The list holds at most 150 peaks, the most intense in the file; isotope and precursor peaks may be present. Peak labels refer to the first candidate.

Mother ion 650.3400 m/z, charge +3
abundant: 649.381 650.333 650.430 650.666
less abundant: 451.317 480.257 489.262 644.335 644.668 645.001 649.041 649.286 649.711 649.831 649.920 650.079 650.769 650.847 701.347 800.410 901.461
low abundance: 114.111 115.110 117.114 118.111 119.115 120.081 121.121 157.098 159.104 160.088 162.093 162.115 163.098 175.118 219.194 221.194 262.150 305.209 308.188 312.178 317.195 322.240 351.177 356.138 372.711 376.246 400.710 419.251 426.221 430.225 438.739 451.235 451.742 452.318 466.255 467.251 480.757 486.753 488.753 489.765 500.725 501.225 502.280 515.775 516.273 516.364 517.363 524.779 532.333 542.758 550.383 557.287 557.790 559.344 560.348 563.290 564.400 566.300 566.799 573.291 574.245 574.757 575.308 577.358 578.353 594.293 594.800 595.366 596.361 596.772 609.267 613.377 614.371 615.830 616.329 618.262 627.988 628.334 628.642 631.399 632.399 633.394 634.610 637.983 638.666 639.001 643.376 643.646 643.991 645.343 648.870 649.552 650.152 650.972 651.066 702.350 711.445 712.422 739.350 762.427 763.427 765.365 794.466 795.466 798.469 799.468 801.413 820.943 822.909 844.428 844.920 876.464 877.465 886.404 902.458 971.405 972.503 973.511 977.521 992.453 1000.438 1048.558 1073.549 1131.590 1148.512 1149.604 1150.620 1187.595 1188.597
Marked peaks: y1 +R at 175.118, y2 +H at 312.178, y3 +N at 426.221, y4 +F at 573.291, y5 +Q at 701.347, y5++ at 351.177, y6 +V at 800.410, y6++ at 400.710, y7 +T at 901.461, y7++ at 451.235, y8 +A at 972.503, y8++ at 486.753, y9 +T at 1073.549, y10 +N at 1187.595, y10++ at 594.293, b1 +[iTRAQ8plex]-N at 419.251, b2 +L at 532.333, b3 +T at 633.394, b4 +E at 762.427, b5 +N at 876.464, b6 +T at 977.521, b7 +A at 1048.558, b8 +T at 1149.604, b8-H2O at 1131.590, precursor-H2O+++ at 644.335, precursor-NH3+++ at 644.668, reporter at 114.111, reporter at 115.110, reporter at 117.114, reporter at 118.111, reporter at 119.115, reporter at 121.121, y10++ isotope at 594.800, precursor-NH3+++ isotope at 645.001, y5 isotope at 702.350, b4 isotope at 763.427, y6 isotope at 801.413, b5 isotope at 877.465, y7 isotope at 902.458, y8 isotope at 973.511, y10 isotope at 1188.597
ID: [iTRAQ8plex]-NLTENTATVQFNHR (prob. 99%)
Modified residues: an iTRAQ 8-plex tag on the N-terminus; Share of listed intensity explained: 19%; Cleavages seen: 13 of 13; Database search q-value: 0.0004

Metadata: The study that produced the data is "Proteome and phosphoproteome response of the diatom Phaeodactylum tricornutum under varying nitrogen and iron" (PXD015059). The sample was sourced from Phaeodactylum tricornutum. The diatom Phaeodactylum tricornutum was grown under varying iron levels over a diel cycle, or under short-term nitrogen changes with different nitrogen sources. The proteome and phosphoproteome were profiled with iTRAQ labelling to find phosphorylation changes tied to nutrient status. Experimental condition: material: cells. Proteolytic enzyme: trypsin. Data acquired on LTQ Orbitrap Velos.